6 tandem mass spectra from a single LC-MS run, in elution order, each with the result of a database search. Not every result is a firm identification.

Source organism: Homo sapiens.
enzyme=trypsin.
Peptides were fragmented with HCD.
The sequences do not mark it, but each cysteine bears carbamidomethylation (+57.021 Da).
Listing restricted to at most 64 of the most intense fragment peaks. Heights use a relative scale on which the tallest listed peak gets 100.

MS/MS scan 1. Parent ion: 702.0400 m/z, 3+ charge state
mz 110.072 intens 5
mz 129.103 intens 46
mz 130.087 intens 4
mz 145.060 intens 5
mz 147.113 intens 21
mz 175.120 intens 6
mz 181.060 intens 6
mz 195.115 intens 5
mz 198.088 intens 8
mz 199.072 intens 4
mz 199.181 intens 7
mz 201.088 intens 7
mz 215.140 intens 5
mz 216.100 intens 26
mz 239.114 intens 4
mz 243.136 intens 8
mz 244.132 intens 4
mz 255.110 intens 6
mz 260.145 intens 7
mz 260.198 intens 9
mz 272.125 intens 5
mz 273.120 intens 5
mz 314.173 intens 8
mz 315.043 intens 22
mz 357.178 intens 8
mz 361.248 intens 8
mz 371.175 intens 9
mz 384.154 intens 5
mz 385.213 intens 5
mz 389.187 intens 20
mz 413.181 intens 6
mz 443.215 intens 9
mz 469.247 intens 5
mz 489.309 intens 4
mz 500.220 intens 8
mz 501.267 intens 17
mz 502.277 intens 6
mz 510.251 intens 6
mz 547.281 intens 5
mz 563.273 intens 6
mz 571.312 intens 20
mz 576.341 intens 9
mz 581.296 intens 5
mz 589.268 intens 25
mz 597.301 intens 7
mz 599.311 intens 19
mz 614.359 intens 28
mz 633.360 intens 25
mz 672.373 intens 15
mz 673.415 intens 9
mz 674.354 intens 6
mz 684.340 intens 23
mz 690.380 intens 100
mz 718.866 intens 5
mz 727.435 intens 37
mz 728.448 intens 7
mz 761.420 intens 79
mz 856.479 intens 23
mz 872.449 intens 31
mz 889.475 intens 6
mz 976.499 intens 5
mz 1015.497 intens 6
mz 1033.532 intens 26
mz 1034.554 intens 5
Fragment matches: 147.113 (y1+), 260.198 (y2+), 361.248 (y3+), 489.309 (y4+), 576.341 (y5+), 633.360 (y6+), 690.380 (y7+), 761.420 (y8+), 889.475 (y9+), 976.499 (y10+), 1033.532 (y11+), 581.296 (y12++), 501.267 (b5+), 614.359 (b6+), 727.435 (b7+), 856.479 (b8+), 129.103 (y1-H2O+), 130.087 (y1-NH3+), 672.373 (y7-H2O+), 872.449 (y9-NH3+), 599.311 (b12-H2O++), 145.060 (int(GS)), 198.088 (int(SQ-H2O)), 201.088 (int(AE)), 215.140 (int(TL)), 216.100 (int(SQ)), 243.136 (int(EL)), 244.132 (int(TAA)), 255.110 (int(SQG-H2O)), 272.125 (int(AAE)), 273.120 (int(SQG)), 314.173 (int(AEL)), 385.213 (int(AAEL))
Candidate sequences:
- KTAAELLQ(+0.98)SQGSQAGGSQTLK | 0.85
- KTAAELLQSQGSQAGGSQTLK selected as M+1 | 0.10

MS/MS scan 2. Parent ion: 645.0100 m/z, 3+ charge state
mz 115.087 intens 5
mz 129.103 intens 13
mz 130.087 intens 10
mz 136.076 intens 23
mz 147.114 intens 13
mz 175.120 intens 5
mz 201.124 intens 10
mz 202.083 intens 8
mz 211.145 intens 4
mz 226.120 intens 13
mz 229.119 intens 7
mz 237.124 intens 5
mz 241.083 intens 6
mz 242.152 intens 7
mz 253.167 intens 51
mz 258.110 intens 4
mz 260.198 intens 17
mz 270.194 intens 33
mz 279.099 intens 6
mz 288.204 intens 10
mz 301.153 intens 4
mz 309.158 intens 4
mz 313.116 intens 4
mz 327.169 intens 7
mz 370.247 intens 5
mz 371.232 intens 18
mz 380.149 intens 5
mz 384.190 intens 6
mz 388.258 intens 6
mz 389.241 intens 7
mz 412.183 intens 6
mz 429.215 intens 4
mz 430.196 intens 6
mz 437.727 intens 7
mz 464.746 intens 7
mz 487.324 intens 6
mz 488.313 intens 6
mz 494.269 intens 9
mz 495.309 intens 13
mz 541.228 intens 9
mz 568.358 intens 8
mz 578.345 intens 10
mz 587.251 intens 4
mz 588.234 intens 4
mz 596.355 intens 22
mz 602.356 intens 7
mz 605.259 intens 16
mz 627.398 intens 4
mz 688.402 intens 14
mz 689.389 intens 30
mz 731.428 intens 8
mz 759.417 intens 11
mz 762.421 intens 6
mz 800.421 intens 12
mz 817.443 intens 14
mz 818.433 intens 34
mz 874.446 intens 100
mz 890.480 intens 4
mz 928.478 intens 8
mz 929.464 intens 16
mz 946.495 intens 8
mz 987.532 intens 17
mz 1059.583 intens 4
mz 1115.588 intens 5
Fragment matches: 147.114 (y1+), 260.198 (y2+), 388.258 (y3+), 487.324 (y4+), 602.356 (y5+), 689.389 (y6+), 818.433 (y7+), 946.495 (y8+), 1059.583 (y9+), 270.194 (b2+), 495.309 (b4+), 596.355 (b5+), 759.417 (b6+), 874.446 (b7+), 437.727 (b7++), 987.532 (b8+), 494.269 (b8++), 1115.588 (b9+), 129.103 (y1-H2O+), 130.087 (y1-NH3+), 370.247 (y3-H2O+), 371.232 (y3-NH3+), 800.421 (y7-H2O+), 928.478 (y8-H2O+), 929.464 (y8-NH3+), 464.746 (y8-H2O++), 253.167 (b2-NH3+), 175.120 (b3-H2O++), 578.345 (b5-H2O+), 429.215 (b7-NH3++), 568.358 (a5+), 731.428 (a6+), 201.124 (int(DL-CO)), 226.120 (int(PQ)), 229.119 (int(DL)), 242.152 (int(LQ)), 258.110 (int(QE)), 279.099 (int(YD)), 309.158 (int(PQT-H2O)), 327.169 (int(PQT)), 380.149 (int(TYD)), 430.196 (int(SN(+0.98)VQ)), 605.259 (int(PQTYD)), 136.076 (Y immonium)
Candidate sequences:
- LRPQTYDLQESN(+0.98)VQLK | 0.90
- LRPQTYDLQESNVQ(+0.98)LK | 0.10

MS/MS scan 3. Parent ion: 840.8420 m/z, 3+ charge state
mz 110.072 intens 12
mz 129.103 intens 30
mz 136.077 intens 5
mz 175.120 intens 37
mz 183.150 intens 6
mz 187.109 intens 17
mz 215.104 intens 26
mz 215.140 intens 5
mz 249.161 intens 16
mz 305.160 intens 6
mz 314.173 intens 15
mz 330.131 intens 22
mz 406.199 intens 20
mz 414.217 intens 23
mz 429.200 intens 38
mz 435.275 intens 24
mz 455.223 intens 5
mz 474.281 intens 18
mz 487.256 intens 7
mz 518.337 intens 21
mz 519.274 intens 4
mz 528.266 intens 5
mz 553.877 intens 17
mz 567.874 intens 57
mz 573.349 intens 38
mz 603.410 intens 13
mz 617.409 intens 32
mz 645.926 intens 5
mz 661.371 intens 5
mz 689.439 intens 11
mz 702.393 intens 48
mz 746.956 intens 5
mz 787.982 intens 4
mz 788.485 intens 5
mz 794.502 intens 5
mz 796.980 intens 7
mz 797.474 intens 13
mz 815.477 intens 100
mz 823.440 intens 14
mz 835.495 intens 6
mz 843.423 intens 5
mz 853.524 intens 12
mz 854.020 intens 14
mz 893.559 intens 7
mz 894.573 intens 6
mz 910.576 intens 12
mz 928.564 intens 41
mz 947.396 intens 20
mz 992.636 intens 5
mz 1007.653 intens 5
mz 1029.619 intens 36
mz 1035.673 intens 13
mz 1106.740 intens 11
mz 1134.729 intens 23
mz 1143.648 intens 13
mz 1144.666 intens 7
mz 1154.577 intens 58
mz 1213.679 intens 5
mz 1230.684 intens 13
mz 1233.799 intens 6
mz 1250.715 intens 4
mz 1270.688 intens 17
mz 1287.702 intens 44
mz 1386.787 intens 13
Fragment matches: 175.120 (y1+), 474.281 (y4+), 573.349 (y5+), 702.393 (y6+), 815.477 (y7+), 928.564 (y8+), 1029.619 (y9+), 1143.648 (y10+), 1230.684 (y11+), 1287.702 (y12+), 1386.787 (y13+), 835.495 (y16++), 1035.673 (b9+), 518.337 (b9++), 1134.729 (b10+), 567.874 (b10++), 1233.799 (b11+), 617.409 (b11++), 645.926 (b12++), 689.439 (b13++), 796.980 (b15++), 853.524 (b16++), 797.474 (y7-H2O+), 1270.688 (y12-NH3+), 787.982 (b15-H2O++), 1106.740 (a10+), 215.140 (int(TI)), 788.485 (b15-H2O++ iso1), 854.020 (b16++ iso1)
Candidate sequences:
- KIKDRLPLAVVGSNTIIEVNGKR | 0.99

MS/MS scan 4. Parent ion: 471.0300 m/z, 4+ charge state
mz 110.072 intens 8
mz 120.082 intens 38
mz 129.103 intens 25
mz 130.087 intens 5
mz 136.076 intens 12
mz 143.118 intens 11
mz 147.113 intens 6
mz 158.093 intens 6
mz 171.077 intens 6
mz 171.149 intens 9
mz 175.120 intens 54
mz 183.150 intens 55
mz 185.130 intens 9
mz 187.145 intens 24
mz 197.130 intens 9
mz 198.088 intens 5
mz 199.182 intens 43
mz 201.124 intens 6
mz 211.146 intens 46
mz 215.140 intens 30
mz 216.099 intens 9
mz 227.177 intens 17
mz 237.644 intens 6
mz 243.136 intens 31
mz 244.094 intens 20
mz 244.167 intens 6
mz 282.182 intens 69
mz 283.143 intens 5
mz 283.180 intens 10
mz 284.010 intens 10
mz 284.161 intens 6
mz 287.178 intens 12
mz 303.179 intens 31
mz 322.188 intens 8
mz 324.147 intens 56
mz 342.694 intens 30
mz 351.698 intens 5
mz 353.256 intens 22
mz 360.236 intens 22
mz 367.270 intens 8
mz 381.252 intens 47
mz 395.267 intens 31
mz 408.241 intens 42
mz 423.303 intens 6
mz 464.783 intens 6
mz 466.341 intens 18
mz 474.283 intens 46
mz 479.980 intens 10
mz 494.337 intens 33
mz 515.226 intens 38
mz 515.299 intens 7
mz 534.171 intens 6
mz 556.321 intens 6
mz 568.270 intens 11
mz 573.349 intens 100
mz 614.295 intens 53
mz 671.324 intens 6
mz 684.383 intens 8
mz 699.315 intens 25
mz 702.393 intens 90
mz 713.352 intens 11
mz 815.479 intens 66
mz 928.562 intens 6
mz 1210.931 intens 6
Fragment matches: 175.120 (y1+), 360.236 (y3+), 474.283 (y4+), 237.644 (y4++), 573.349 (y5+), 287.178 (y5++), 702.393 (y6+), 351.698 (y6++), 815.479 (y7+), 408.241 (y7++), 928.562 (y8+), 464.783 (y8++), 211.146 (b2+), 395.267 (b4+), 494.337 (b5+), 158.093 (y1-NH3+), 556.321 (y5-NH3+), 684.383 (y6-H2O+), 342.694 (y6-H2O++), 183.150 (a2+), 367.270 (a4+), 466.341 (a5+), 185.130 (int(LA)), 187.145 (int(TI-CO)), 197.130 (int(TI-H2O)), 198.088 (int(NT-H2O)), 199.182 (int(II-CO)), 215.140 (int(TI)), 216.099 (int(NT)), 227.177 (int(II)), 243.136 (int(IE)), 282.182 (int(PLA)), 381.252 (int(PLAV))
Candidate sequences:
- LPLAVVGSNTIIEVNGKR selected as M+1 | 0.80
- LPLAVVGSN(+0.98)TIIEVNGKR | 0.10

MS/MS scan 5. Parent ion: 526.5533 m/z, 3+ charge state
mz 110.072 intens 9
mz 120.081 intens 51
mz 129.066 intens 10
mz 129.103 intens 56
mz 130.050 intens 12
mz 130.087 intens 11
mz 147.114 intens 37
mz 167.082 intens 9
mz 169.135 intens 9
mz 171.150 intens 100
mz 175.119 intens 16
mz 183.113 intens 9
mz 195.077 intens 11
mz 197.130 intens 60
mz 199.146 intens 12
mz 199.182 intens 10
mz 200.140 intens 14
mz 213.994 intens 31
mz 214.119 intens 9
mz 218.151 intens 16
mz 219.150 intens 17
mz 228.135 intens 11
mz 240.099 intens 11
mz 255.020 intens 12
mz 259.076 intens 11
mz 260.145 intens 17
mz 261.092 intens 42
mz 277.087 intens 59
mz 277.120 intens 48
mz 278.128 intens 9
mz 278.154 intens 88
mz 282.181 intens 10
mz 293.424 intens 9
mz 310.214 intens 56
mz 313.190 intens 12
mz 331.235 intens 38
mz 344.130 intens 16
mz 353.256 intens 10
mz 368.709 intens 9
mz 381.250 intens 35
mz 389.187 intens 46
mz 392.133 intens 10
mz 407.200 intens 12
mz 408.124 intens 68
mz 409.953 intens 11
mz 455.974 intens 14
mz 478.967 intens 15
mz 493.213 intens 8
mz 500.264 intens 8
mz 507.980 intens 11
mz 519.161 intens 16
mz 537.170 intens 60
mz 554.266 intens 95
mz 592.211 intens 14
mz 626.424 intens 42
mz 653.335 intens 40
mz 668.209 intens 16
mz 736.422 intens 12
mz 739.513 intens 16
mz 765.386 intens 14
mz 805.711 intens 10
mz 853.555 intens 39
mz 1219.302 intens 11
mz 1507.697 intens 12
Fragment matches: 147.114 (y1+), 278.154 (y2+), 407.200 (y3+), 554.266 (y4+), 653.335 (y5+), 277.087 (b2+), 408.124 (b3+), 537.170 (b4+), 668.209 (b5+), 129.103 (y1-H2O+), 130.087 (y1-NH3+), 260.145 (y2-H2O+), 389.187 (y3-H2O+), 259.076 (b2-H2O+), 344.130 (b3-CH4SO+), 519.161 (b4-H2O+), 392.133 (int(MEM)), 120.081 (F immonium)
Candidate sequences:
- M(+15.99)EMEMEQVFEMK | 0.90
- MEM(+15.99)EMEQVFEMK | 0.10

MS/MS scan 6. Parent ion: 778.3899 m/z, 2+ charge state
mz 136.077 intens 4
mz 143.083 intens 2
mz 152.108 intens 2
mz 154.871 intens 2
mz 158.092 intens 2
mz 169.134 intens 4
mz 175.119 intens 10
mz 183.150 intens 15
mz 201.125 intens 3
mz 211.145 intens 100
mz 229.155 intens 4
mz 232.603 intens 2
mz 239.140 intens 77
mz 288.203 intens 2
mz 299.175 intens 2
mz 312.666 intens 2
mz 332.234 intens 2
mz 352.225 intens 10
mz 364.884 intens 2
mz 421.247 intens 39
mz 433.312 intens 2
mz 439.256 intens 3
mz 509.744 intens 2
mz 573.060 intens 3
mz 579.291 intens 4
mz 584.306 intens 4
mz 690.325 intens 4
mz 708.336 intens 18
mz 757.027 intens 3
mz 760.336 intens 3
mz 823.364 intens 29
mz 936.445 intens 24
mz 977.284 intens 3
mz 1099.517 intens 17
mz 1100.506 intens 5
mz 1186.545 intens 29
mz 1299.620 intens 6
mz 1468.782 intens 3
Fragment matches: 175.119 (y1+), 579.291 (y4+), 708.336 (y5+), 823.364 (y6+), 936.445 (y7+), 1099.517 (y8+), 1186.545 (y9+), 1299.620 (y10+), 158.092 (y1-NH3+), 690.325 (y5-H2O+), 239.140 (b2-H2O+), 352.225 (b3-H2O+), 439.256 (b4-H2O+), 229.155 (a2+), 201.125 (int(IS)), 136.077 (Y immonium)
Candidate sequences:
- (+42.01)-TIISYIDEQFER | 0.99